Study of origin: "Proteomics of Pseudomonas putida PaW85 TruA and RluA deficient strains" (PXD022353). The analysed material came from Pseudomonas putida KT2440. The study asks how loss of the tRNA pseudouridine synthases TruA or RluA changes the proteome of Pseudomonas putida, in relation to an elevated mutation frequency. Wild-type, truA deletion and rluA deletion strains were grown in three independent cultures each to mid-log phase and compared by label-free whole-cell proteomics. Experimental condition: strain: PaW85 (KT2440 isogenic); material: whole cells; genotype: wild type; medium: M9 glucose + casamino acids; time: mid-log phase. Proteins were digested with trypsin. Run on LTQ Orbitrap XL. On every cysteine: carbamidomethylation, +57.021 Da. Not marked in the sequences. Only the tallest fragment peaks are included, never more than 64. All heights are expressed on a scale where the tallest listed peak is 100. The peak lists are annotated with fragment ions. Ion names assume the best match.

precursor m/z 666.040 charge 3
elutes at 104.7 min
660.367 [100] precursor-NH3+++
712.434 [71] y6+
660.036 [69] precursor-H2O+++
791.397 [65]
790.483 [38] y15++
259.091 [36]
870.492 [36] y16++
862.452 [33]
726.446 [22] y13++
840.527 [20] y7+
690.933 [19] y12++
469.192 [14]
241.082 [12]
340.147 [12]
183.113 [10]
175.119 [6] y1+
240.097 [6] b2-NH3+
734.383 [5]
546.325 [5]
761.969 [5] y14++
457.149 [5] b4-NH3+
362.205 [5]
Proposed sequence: QQCGAAGIELKKPEVLVR (0.90)
Elemental formula: C86H150N26O26S
Calculated monoisotopic mass: 1995.0935 Da
Backbone bonds with an ion: 8 of 17
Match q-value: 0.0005
Precursor neutral mass: 1995.098 Da